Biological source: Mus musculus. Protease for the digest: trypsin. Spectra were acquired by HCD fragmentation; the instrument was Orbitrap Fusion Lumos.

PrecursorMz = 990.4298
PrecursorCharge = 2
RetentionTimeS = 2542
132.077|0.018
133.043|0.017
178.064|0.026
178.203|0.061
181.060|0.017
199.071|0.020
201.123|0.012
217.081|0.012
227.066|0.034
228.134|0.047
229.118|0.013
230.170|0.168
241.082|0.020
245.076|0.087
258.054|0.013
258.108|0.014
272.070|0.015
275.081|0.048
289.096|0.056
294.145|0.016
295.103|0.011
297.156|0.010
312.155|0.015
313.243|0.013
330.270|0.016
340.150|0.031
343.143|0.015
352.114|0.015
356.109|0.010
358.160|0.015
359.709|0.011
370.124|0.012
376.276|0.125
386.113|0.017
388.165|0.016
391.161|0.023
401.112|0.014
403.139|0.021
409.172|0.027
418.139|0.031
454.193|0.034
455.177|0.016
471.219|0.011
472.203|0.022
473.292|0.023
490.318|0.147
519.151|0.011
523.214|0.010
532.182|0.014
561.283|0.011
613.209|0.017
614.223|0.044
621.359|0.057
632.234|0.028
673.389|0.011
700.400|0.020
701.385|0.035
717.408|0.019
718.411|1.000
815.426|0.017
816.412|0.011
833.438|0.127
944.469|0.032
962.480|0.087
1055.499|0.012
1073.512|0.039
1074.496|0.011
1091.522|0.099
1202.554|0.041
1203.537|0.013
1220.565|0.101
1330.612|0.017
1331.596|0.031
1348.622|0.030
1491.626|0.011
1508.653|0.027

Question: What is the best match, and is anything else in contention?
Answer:
1. EDLNC(cam)QEEEDPMNK(tmt) (confidence 99%)

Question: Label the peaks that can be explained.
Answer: 133.043 [Imm-C(cam)], 201.123 [internal-DL-CO], 217.081 [a2], 227.066 [b2-H2O], 228.134 [internal-LN], 229.118 [internal-DL], 230.170 [whole tag], 245.076 [b2], 258.108 [internal-QE], 275.081 [internal-NC(cam)], 289.096 [internal-C(cam)Q], 340.150 [b3-H2O], 343.143 [internal-PMN], 358.160 [b3], 376.276 [y1], 388.165 [internal-LNC(cam)], 403.139 [internal-NC(cam)Q], 418.139 [internal-C(cam)QE], 454.193 [b4-H2O], 455.177 [b4-NH3], 472.203 [b4], 473.292 [y2-NH3], 490.318 [y2], 532.182 [internal-NC(cam)QE], 614.223 [b5-H2O], 621.359 [y3], 632.234 [b5], 700.400 [y4-H2O], 701.385 [y4-NH3], 718.411 [y4], 815.426 [y5-H2O], 816.412 [y5-NH3], 833.438 [y5], 944.469 [y6-H2O], 962.480 [y6], 1073.512 [y7-H2O], 1074.496 [y7-NH3], 1091.522 [y7], 1202.554 [y8-H2O], 1203.537 [y8-NH3], 1220.565 [y8], 1330.612 [y9-H2O], 1331.596 [y9-NH3], 1348.622 [y9], 1491.626 [y10-NH3], 1508.653 [y10]

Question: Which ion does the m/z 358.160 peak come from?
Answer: The ion observed at m/z 358.160 is b3. It represents the first 3 residues (EDL), charge 1+.